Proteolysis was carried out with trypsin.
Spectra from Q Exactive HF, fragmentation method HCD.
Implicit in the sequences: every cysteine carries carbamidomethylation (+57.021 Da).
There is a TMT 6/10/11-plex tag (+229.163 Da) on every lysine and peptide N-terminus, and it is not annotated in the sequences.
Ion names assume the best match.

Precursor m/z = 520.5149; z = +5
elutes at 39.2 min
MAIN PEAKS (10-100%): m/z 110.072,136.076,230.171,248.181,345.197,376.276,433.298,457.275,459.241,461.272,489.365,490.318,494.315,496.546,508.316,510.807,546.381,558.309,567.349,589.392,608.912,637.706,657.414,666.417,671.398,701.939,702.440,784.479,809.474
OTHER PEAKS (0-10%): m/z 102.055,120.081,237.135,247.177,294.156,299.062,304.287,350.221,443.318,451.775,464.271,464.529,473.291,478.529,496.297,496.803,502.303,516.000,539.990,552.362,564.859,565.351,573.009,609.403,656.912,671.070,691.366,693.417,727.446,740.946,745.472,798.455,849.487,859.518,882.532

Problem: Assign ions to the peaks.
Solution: 376.28 y1, 490.32 y2, 589.39 y3, 745.47 y5, 882.53 y6, 459.24 b2, 558.31 b3, 671.40 b4, 784.48 b5, 461.27 b6^2, 510.81 b7^2, 567.35 b8^2, 740.95 b11^2, 809.47 b12^2, 539.99 b12^3, 573.01 b13^3, 637.71 b15^3, 473.29 y2-NH3, 294.16 int. VHG, 350.22 int. LHV, 110.07 Imm-H, 230.17 whole tag

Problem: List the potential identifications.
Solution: NDVILHVLPLHHVHGVVNK (almost certain)